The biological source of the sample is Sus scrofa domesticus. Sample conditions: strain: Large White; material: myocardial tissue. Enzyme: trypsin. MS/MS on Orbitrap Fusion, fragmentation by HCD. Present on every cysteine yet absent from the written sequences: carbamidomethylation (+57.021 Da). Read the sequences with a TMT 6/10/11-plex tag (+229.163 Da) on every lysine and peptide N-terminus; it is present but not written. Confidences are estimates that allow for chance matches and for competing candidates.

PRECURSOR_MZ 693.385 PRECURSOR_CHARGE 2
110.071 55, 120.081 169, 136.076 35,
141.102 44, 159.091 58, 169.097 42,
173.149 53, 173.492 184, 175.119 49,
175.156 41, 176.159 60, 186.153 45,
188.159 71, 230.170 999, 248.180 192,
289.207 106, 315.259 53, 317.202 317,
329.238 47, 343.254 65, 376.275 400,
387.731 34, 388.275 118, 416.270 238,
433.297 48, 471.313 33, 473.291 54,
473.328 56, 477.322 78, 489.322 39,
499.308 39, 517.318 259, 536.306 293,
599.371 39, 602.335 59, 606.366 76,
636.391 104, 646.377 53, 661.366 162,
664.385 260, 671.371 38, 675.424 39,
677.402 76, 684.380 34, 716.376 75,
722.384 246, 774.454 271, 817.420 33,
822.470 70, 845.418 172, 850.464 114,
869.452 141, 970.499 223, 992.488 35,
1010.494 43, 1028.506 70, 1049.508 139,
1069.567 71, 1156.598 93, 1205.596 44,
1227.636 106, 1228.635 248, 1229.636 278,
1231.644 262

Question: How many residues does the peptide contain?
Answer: 7 residues.

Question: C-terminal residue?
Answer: Lysine, symbol K.

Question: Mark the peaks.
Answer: [(376.28, "y1 +K"), (536.31, "y2 +C"), (722.38, "y3 +W"), (869.45, "y4 +F"), (970.50, "y5 +T"), (1069.57, "y6 +V"), (317.20, "b1 +S"), (416.27, "b2 +V"), (517.32, "b3 +T"), (664.39, "b4 +F"), (850.46, "b5 +W"), (1010.49, "b6 +C"), (499.31, "b3-H2O"), (646.38, "b4-H2O"), (992.49, "b6-H2O"), (289.21, "a1"), (388.28, "a2"), (489.32, "a3"), (636.39, "a4"), (822.47, "a5"), (684.38, "parent-H2O^2+"), (120.08, "imm F"), (159.09, "imm W"), (230.17, "cleaved tag")]

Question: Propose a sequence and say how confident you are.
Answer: SVTFWCK
Confidence: 99%
Alternatives: none close
Probably co-isolated: VSGENEFGVGVPAETK/3 at m/z 693.38, with b3 473.29, y2 477.32, b4 602.34, y3 606.37, y4 677.40, b5 716.38, y5 774.45, b6 845.42, b8 1049.51, b10 1205.60